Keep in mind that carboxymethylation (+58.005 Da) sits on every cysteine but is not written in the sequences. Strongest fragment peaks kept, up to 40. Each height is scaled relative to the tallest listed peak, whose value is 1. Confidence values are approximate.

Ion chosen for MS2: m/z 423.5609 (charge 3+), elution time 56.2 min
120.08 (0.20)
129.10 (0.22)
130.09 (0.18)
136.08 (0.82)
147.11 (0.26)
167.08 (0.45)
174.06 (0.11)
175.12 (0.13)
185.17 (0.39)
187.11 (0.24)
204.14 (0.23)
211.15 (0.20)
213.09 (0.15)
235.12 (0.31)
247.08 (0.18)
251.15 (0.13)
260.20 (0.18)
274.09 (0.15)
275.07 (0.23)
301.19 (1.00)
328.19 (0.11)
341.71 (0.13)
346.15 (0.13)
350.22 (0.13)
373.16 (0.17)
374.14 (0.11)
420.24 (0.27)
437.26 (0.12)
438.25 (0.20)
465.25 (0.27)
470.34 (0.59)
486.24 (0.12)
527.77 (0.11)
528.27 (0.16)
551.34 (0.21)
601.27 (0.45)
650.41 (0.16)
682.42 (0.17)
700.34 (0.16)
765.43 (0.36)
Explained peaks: 301.19 (y3); 601.27 (b5-H2O); 765.43 (y7); 420.24 (y4-H2O); 465.25 (internal DVLH); 147.11 (y1); 187.11 (y2-NH3); 204.14 (y2); 275.07 (b2-NH3); 129.10 (y1-H2O); 551.34 (y5); 438.25 (y4); 130.09 (y1-NH3); 373.16 (b3-H2O); 650.41 (y6); 700.34 (b6-H2O); 274.09 (b2-H2O); 350.22 (internal VLH); 251.15 (internal LH); 486.24 (b4-H2O); 374.14 (b3-NH3); 328.19 (internal VID)
Matches:
* QM(diox)VIDVLHPGK [0.90]
Modifications: dioxidation on M2
Calculated monoisotopic mass: 1267.6595 Da
Matched intensity: 54%
Cleavages seen: 7 of 10
Neutral mass: 1267.661 Da

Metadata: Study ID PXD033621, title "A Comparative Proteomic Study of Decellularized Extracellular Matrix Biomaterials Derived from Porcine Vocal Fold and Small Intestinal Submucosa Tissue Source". organism=Sus scrofa. Vocal fold dECM made by NaCl lysis, nuclease and isopropanol washes, then cryomilling. Lysates run as a single stacking gel band, reduced with DTT, alkylated with iodoacetic acid, trypsin digested. Nano-LC C18 3 h gradient, Orbitrap Fusion, HCD top speed. Sample conditions: material: small intestinal submucosa; treatment: decellularized (commercial). Peptides were produced with trypsin as the protease. Note that the instrument was Orbitrap Fusion.